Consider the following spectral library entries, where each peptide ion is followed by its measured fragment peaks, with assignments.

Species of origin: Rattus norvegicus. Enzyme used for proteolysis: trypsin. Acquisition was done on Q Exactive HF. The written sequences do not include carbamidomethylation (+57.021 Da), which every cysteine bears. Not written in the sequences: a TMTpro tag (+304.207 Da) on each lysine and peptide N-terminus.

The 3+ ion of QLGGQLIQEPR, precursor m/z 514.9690
• 110.0712:8
• 115.0502:10 int GG
• 158.0924:4 y1-NH3
• 175.1189:12 y1
• 186.0873:13 int GQ
• 199.1805:6
• 217.1401:4
• 243.1089:6 int GGQ
• 255.1452:24 y2-NH3
• 272.1718:65 y2
• 305.2144:10 intact tag
• 322.2408:6
• 401.2143:9 y3
• 405.2783:10 a1
• 433.2729:100 b1
• 451.3199:11
• 505.3307:6
• 511.2622:8 y4-H2O
• 512.2446:11 y4-NH3
• 518.3622:5 a2
• 529.2729:70 y4
• 545.3494:13
• 546.3582:36 b2
• 550.3884:8
• 603.3789:55 b3
• 642.3571:78 y5
• 660.4000:37 b4
• 677.4265:15
• 755.4412:52 y6
• 760.4637:16 a5
• 767.3928:4
• 788.4584:76 b5
• 866.4742:6 y7-NH3
• 884.5082:5 b6-NH3
• 896.4357:4
• 901.5436:19 b6
• 923.4948:4 y8-NH3
• 940.5204:7 y8
• 980.5154:5 y9-NH3
• 997.5425:7 y9
Est. probability: 99%

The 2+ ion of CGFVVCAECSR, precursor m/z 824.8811
• 138.0549:10
• 168.0654:3
• 175.1188:5 y1
• 204.0866:4
• 230.1700:5
• 233.1802:3
• 305.2143:4 intact tag
• 323.2249:5
• 405.1552:3 y3-NH3
• 422.1814:5 y3
• 451.3196:3
• 465.2446:4 b1
• 622.2614:3 y5
• 641.3395:3 a3
• 669.3351:7 b3
• 768.4030:9 b4
• 782.2911:5 y6
• 867.4712:8 b5
• 881.3596:6 y7
• 980.4283:4 y8
• 1027.5024:3 b6
• 1123.5524:3
• 1184.5178:11 y10
• 1227.5823:3 b8
• 1344.5494:5
• 1382.6499:5
• 1386.6674:4
• 1396.6073:5
• 1400.6219:5
• 1416.5812:4
• 1419.5922:5
• 1470.5941:12
• 1474.6071:10
• 1487.6169:81
• 1491.6300:100
• 1515.6116:6
• 1519.6250:6
• 1543.7888:8
• 1557.7466:4
• 1648.7548:100 precursor
Est. probability: 99%

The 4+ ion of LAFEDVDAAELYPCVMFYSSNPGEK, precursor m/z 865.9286
• 120.0808:31 imm F
• 136.0757:25 imm Y
• 258.0918:17 int PC
• 323.2253:14
• 357.1588:20 int PCV
• 418.2987:37 b1
• 451.3202:46 y1
• 489.3358:19 b2
• 580.3626:16 y2
• 636.4054:21 b3
• 637.3814:16 y3
• 687.4365:16
• 734.4376:100 y4
• 741.3931:29
• 765.4472:31 b4
• 800.5212:22
• 840.4624:49
• 880.4730:74 b5
• 911.4986:42
• 913.6044:14
• 979.5428:42 b6
• 1022.5475:13 y7
• 1024.5874:19
• 1094.5703:48 b7
• 1139.6100:33
• 1165.6063:27 b8
• 1185.6089:14 y8
• 1236.6439:23 b9
• 1365.6862:19 b10
• 1415.8160:16
• 1487.8593:15
• 1587.9032:22
• 1598.8979:15
• 1658.9401:19
• 1672.8217:17
• 1789.9797:19
• 1971.0804:16
• 2113.1494:22
• 2547.2961:13
• 2594.4875:25
Est. probability: 99%